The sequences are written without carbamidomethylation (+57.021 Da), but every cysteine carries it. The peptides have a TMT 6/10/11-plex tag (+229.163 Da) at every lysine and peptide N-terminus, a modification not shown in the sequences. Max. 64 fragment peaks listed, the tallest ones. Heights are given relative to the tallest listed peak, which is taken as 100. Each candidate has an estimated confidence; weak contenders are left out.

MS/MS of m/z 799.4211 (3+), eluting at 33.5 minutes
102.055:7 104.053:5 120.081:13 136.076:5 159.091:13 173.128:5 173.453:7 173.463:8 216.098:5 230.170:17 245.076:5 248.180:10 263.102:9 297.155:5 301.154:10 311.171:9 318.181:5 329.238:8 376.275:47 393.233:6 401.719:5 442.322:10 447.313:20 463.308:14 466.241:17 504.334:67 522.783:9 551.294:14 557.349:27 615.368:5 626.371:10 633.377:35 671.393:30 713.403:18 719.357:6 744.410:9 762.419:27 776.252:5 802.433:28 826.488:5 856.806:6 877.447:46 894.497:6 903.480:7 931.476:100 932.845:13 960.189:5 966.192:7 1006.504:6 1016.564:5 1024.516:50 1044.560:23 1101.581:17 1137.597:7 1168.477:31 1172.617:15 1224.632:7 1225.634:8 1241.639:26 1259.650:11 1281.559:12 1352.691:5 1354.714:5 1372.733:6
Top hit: VLN(+0.98)NMEIGASLFDEEGAK (very high, 98%)
PTMs: deamidation on N3
Elemental formula: C99[13C]8H172N22[15N]2O35S
Theoretical neutral mass: 2395.2347 Da
Intensity explained: 73%
Backbone bonds with an ion: 17 of 17
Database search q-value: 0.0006
Precursor neutral mass: 2395.241 Da
Interpreted peaks: 376.28 y1; 447.31 y2; 504.33 y3; 633.38 y4; 762.42 y5; 877.45 y6; 1024.52 y7; 1137.60 y8; 1224.63 y9; 1352.69 y11; 329.24 b1; 442.32 b2; 557.35 b3; 671.39 b4; 802.43 b5; 931.48 b6; 1044.56 b7; 1101.58 b8; 1172.62 b9; 1259.65 b10; 1372.73 b11; 615.37 y4-H2O; 744.41 y5-H2O; 1006.50 y7-H2O; 1241.64 b10-H2O; 1354.71 b11-H2O; 903.48 a6; 1016.56 a7; 216.10 int GAS; 245.08 int DE; 263.10 int FD; 102.06 Imm-E; 104.05 Imm-M; 120.08 Imm-F; 230.17 cleaved tag; 1225.63 y9 M+1

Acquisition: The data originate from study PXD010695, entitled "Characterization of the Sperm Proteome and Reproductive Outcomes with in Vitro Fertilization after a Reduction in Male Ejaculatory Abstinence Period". The sample was obtained from Homo sapiens. Sample details: material: sperm from semen; clinical group: normal. The protein sample was treated with trypsin for digestion. Acquisition details: instrument Orbitrap Fusion, fragmentation HCD.